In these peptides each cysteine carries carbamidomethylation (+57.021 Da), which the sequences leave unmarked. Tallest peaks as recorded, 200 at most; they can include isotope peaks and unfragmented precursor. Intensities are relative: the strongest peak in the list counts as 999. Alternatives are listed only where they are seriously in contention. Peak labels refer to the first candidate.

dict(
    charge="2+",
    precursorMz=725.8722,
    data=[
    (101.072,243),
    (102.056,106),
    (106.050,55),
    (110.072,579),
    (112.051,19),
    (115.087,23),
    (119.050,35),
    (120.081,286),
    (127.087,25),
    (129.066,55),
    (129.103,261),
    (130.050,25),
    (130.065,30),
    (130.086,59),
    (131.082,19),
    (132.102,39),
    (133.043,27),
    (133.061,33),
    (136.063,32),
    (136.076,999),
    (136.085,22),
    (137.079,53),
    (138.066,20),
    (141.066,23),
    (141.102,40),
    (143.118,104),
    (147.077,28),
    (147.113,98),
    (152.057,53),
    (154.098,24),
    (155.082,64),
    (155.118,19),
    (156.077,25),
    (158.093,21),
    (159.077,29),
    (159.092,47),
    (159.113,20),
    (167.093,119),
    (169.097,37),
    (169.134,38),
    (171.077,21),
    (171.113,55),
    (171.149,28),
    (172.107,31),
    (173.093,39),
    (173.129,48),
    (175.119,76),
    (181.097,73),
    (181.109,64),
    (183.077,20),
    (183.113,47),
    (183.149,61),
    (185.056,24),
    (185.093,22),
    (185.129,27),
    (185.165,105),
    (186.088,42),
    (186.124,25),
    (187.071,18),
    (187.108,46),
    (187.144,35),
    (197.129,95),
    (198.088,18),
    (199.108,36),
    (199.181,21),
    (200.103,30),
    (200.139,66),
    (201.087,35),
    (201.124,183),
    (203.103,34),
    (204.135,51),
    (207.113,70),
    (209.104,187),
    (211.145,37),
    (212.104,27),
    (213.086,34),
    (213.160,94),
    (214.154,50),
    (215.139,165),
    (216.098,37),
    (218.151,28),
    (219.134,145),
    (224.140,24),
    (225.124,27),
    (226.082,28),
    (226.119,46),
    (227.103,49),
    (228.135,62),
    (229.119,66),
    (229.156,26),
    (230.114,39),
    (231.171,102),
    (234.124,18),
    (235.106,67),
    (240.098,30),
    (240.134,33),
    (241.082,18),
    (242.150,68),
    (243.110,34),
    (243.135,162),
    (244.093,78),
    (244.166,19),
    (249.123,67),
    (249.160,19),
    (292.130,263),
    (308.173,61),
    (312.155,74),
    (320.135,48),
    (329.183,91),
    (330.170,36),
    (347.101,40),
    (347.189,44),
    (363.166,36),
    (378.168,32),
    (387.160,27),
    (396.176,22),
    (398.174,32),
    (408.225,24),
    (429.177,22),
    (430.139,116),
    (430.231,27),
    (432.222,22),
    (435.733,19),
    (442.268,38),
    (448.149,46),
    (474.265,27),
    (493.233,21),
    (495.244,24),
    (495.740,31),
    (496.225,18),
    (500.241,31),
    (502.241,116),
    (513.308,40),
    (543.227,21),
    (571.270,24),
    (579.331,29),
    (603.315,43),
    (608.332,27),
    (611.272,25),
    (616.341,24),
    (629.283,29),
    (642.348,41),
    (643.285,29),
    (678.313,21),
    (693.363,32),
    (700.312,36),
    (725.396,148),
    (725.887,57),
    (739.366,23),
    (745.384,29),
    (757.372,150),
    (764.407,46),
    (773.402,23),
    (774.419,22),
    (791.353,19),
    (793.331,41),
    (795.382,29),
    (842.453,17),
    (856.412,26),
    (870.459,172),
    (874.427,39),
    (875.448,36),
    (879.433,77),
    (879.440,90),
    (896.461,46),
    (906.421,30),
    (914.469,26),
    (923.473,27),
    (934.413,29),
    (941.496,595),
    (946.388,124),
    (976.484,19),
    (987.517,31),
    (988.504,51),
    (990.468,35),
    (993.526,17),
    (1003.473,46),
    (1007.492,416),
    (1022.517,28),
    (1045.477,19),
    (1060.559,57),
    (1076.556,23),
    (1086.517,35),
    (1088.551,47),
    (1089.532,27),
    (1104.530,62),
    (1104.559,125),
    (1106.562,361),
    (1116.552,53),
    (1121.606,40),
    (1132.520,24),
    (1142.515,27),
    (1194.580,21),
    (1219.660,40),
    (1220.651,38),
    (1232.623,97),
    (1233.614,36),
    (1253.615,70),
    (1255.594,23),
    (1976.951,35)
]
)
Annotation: immonium Y (136.08), b9+ (941.50), immonium Q (101.07), y2-H2O+ (201.12), b8+ (870.46), b7+ (757.37), y2+ (219.13), b10+ (1104.56), immonium E (102.06), b11+ (1232.62), y3-H2O+ (329.18), y1+ (106.05), immonium Y iso1 (137.08), y3+ (347.19), b6+ (642.35), b5+ (513.31), b4+ (442.27), AYQ internal (363.17), y3-NH3+ (330.17), b7-H2O+ (739.37), y4-NH3+ (493.23), b8++ (435.73)
Peptide call: KLEAAEDIAYQLS (prob. 99%)
Calculated monoisotopic mass: 1449.7351 Da | Neutral mass: 1449.730 Da | Specificity: one end was not made by the enzyme | Order taken from the database: K1-A4

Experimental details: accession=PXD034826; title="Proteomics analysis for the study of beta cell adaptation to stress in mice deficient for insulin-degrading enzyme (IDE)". The origin of the sample is Mus musculus. Recorded for this sample: strain: NOD; material: pancreatic islets. The peptides result from digestion with trypsin. Instrument of acquisition: timsTOF. Peaks come from MaxQuant's processed lists, in which most multiply charged fragments are given as 1+.